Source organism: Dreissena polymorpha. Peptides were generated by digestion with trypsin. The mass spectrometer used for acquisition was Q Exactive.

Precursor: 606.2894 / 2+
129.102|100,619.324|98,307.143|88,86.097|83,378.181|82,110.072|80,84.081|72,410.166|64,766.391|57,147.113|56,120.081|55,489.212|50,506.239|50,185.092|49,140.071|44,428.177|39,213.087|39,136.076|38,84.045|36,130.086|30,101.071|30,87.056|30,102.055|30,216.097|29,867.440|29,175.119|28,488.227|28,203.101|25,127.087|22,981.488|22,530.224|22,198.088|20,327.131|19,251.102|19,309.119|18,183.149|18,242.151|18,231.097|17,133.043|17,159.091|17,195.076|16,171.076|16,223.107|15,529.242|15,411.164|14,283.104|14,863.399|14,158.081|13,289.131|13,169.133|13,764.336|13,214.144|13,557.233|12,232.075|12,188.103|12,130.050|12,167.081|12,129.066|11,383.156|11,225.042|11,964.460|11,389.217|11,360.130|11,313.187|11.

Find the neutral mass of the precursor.
Multiplying (m/z − 1.00728) by 2 gives a neutral mass of 1210.564 Da.

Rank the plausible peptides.
1. ETNTFLQAC[Carbamidomethyl]K	0.99

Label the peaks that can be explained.
y1-H2O+ at 129.102, y5+ at 619.324, y2+ at 307.143, Imm-L/I at 86.097, y3+ at 378.181, Imm-K-NH3 at 84.081, y6+ at 766.391, y1+ at 147.113, Imm-F at 120.081, y4-NH3+ at 489.212, y4+ at 506.239, b4-H2O+ at 428.177, b2-H2O+ at 213.087, Imm-E-H2O at 84.045, y1-NH3+ at 130.086, Imm-Q at 101.071, Imm-N at 87.056, a1+ at 102.055, internal TN at 216.097, y7+ at 867.440, y4-H2O+ at 488.227, a2+ at 203.101, y8+ at 981.488, internal TN-H2O at 198.088, b3-H2O+ at 327.131, internal LQ at 242.151, b2+ at 231.097, Imm-C(cam) at 133.043, y2-H2O+ at 289.131, internal AC[Carbamidomethyl] at 232.075, internal TN-CO at 188.103, y8-NH3+ at 964.460, internal FLQ at 389.217, internal LQA at 313.187

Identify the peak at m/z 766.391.
The peak at m/z 766.391 comes from y6+, that is, the last 6 residues (FLQACK), charge 1+.

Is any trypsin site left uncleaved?
None present.

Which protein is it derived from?
alpha-mannosidase (DPMN_035724, A0A9D4M9P2), residues 698 to 707.

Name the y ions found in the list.
y1, y2, y3, y4, y5, y6, y7 and y8.